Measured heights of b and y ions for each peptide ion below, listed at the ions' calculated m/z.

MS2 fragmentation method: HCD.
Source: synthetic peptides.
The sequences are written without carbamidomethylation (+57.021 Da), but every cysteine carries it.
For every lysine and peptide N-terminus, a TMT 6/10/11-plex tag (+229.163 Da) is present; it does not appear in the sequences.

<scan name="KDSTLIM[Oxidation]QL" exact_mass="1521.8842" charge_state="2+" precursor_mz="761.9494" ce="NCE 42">
<Mz>132.102 260.160 407.196 445.771 502.313 558.855 587.428 632.373 633.364 702.455 734.412 789.487 890.535 1003.619 1116.703</Mz>
<ab>5.0 5.0 5.0 91.0 100.0 36.0 8.0 4.0 2.0 15.0 1.0 7.0 21.0 18.0 6.0</ab>
<label>"y1" "y2" "y3" "b4++" "b5++" "b6++" "b1" "b7++" "y5" "b2" "y6" "b3" "b4" "b5" "b6"</label>
</scan>

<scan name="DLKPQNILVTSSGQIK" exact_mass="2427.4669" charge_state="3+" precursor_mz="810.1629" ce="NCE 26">
<Mz>345.197 376.276 408.273 458.281 475.279 489.360 520.829 524.814 577.850 617.418 634.392 674.440 690.934 740.469 761.472 790.992 807.475 815.539 834.508 848.504 878.024 906.535 949.552 970.565 986.104 1027.107 1040.651 1042.646 1048.620 1161.704 1267.777 1274.788 1380.861 1388.831 1479.930 1613.942</Mz>
<ab>7.0 29.0 13.0 3.0 3.0 15.0 5.0 3.0 22.0 7.0 64.0 24.0 91.0 100.0 24.0 42.0 5.0 8.0 18.0 30.0 13.0 9.0 51.0 17.0 2.0 16.0 1.0 7.0 27.0 17.0 2.0 2.0 2.0 1.0 2.0 2.0</ab>
<label>"b1" "y1" "b3++" "b2" "y7++" "y2" "b5++" "y8++" "b6++" "y3" "b7++" "y4" "b8++" "b9++" "y5" "b10++" "y13++" "b3" "b11++" "y6" "b12++" "b13++" "y7" "b14++" "y14++" "b15++" "b5" "y15++" "y8" "y9" "b7" "y10" "b8" "y11" "b9" "y13"</label>
</scan>

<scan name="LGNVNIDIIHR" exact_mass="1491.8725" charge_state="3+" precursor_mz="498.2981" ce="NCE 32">
<Mz>156.593 175.119 213.135 269.677 312.178 327.190 343.254 383.732 400.276 425.262 440.754 514.319 538.346 613.387 653.373 727.430 766.457 840.514 880.500 955.541 1068.625</Mz>
<ab>2.0 18.0 3.0 5.0 18.0 4.0 6.0 5.0 9.0 38.0 2.0 100.0 43.0 47.0 85.0 61.0 26.0 3.0 13.0 12.0 2.0</ab>
<label>"y2++" "y1" "y3++" "y4++" "y2" "y5++" "b1" "y6++" "b2" "y3" "y7++" "b3" "y4" "b4" "y5" "b5" "y6" "b6" "y7" "b7" "b8"</label>
</scan>

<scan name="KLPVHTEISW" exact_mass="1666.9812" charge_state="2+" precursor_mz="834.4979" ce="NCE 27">
<Mz>205.097 292.129 517.350 567.874 587.428 632.395 688.937 700.512 732.453 772.362 896.633 968.484 1033.692 1081.568</Mz>
<ab>4.0 2.0 24.0 18.0 7.0 97.0 100.0 10.0 51.0 7.0 11.0 4.0 5.0 1.0</ab>
<label>"y1" "y2" "b5++" "b6++" "b1" "b7++" "b8++" "b2" "b9++" "y6" "b4" "y8" "b5" "y9"</label>
</scan>

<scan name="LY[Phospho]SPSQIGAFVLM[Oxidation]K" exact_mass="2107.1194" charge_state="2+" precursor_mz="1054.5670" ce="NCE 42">
<Mz>343.254 376.276 523.311 586.284 636.395 673.316 735.464 770.369 857.401 985.459 1010.591 1098.543 1155.565 1226.602 1373.670 1472.739</Mz>
<ab>100.0 69.0 9.0 64.0 7.0 52.0 3.0 4.0 12.0 38.0 6.0 15.0 13.0 13.0 11.0 8.0</ab>
<label>"b1" "y1" "y2" "b2" "y3" "b3" "y4" "b4" "b5" "b6" "y7" "b7" "b8" "b9" "b10" "b11"</label>
</scan>

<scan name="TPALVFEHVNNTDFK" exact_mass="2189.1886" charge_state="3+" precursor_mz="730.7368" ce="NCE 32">
<Mz>331.218 376.276 499.308 523.344 562.819 602.320 612.353 638.371 666.841 669.374 711.460 726.396 739.419 776.920 789.909 834.433 846.451 853.462 858.529 907.967 930.496 967.505 987.571 1066.573 1124.630 1203.632 1223.699 1332.675 1479.743</Mz>
<ab>24.0 17.0 6.0 41.0 100.0 24.0 40.0 23.0 3.0 21.0 49.0 13.0 22.0 5.0 2.0 13.0 1.0 24.0 22.0 3.0 14.0 83.0 84.0 31.0 5.0 7.0 1.0 3.0 2.0</ab>
<label>"b1" "y1" "b3" "y2" "b8++" "y8++" "b9++" "y3" "y9++" "b10++" "b5" "b11++" "y4" "b12++" "y11++" "b13++" "y12++" "y5" "b6" "b14++" "y14++" "y6" "b7" "y7" "b8" "y8" "b9" "y9" "y10"</label>
</scan>

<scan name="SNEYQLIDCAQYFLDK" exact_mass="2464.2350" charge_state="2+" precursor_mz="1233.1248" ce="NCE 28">
<Mz>317.202 376.276 491.303 560.288 604.387 723.351 751.455 851.410 914.518 964.494 1042.577 1077.578 1113.614 1192.605 1273.645 1388.672 1501.756 1614.840</Mz>
<ab>9.0 100.0 18.0 20.0 14.0 20.0 20.0 36.0 16.0 42.0 12.0 40.0 15.0 52.0 50.0 28.0 16.0 9.0</ab>
<label>"b1" "y1" "y2" "b3" "y3" "b4" "y4" "b5" "y5" "b6" "y6" "b7" "y7" "b8" "y8" "y9" "y10" "y11"</label>
</scan>